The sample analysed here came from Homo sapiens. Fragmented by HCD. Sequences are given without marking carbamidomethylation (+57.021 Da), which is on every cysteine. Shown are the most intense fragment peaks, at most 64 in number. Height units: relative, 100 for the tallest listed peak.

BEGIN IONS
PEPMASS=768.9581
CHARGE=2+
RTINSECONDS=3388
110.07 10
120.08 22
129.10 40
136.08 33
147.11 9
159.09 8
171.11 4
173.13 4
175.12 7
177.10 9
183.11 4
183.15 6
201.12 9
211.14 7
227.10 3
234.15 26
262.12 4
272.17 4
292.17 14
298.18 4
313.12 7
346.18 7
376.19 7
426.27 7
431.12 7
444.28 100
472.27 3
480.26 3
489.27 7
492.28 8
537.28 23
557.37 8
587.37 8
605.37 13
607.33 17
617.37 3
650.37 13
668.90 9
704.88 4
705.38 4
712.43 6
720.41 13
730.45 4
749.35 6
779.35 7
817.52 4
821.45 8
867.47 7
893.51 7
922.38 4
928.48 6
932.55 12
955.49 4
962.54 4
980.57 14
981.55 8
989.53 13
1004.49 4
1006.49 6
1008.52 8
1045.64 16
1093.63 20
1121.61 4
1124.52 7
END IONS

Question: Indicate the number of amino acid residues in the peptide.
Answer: The peptide is 13 residues long.

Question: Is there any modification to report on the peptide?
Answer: No, nothing to report.

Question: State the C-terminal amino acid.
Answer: The residue is lysine (K).

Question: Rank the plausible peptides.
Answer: LSYKLDFLIPLSK (prob. 0.99)

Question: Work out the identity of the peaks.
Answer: 120.08: Imm-F, 129.10: y1-H2O, 136.08: Imm-Y, 147.11: y1, 173.13: a2, 183.11: b2-H2O, 183.15: internal IP-CO, 201.12: b2, 211.14: internal IP, 234.15: y2, 292.17: internal YK, 298.18: internal PLS, 346.18: b3-H2O, 376.19: internal LDF, 426.27: y4-H2O, 444.28: y4, 489.27: internal LDFL, 492.28: b4, 557.37: y5, 587.37: y10++, 605.37: b5, 668.90: y11++, 720.41: b6, 817.52: y7, 867.47: b7, 932.55: y8, 962.54: b8-H2O, 1045.64: y9, 1093.63: b9

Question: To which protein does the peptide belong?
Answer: Glutamate--cysteine ligase catalytic subunit (GCLC, P48506), residues 453 to 465.

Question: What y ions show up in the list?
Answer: y1, y2, y4, y5, y7, y8, y9, y10 and y11.